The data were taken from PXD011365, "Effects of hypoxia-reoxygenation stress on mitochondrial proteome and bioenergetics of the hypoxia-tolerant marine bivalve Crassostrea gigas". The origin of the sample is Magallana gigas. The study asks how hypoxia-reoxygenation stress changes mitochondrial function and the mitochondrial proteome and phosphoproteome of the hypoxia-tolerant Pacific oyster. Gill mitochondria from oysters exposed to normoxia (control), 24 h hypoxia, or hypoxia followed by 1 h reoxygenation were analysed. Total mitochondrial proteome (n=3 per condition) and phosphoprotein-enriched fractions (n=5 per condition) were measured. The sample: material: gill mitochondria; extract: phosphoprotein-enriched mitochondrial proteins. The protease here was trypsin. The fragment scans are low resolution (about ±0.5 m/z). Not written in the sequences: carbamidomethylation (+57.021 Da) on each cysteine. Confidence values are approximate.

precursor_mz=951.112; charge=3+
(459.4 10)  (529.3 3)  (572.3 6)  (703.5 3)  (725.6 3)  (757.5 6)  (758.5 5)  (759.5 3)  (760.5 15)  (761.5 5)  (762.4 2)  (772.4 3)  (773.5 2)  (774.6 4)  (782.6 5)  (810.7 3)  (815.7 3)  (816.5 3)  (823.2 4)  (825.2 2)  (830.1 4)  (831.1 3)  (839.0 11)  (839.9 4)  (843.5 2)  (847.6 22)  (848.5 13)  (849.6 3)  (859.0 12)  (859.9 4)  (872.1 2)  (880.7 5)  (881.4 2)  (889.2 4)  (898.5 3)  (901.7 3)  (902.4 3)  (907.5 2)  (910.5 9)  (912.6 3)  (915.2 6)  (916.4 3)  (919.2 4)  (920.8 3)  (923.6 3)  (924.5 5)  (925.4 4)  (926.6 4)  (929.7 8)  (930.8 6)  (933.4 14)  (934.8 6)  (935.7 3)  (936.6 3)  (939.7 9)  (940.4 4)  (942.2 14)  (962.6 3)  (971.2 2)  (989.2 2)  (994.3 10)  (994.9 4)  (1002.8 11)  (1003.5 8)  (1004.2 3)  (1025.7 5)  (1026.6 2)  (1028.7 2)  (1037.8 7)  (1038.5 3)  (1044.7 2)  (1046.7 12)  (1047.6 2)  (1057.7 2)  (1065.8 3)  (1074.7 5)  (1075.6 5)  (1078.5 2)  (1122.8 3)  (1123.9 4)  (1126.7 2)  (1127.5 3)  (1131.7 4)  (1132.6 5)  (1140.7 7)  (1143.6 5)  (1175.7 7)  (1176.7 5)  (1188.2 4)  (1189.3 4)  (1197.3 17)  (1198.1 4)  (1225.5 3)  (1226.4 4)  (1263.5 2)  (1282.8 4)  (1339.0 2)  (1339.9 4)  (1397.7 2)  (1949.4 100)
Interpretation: ITNDAREDEM[Oxidation]EENLTQVSGMLGNLR (confident)
Mods: oxidation on M10; Calculated monoisotopic mass: 2850.3124 Da; Share of listed intensity explained: 29%; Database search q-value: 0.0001; Order not fixed by the main ion series: I1-E9, M10-E12, N13-L14, Q16-V17, G22-N23, L24-R25
Fragment ions: 459.4 y4; 572.3 y5; 703.5 y6; 760.5 y7; 847.6 y8; 1074.7 y10; 1175.7 y11; 1044.7 b9; 725.6 b12^2+; 839.0 b14^2+; 1002.8 b17^2+; 1046.7 b18^2+; 1140.7 b20^2+; 1197.3 b21^2+; 1282.8 b23^2+; 898.5 b8-NH3; 994.3 b17-H2O^2+; 761.5 y7 iso1; 848.5 y8 iso1; 1176.7 y11 iso1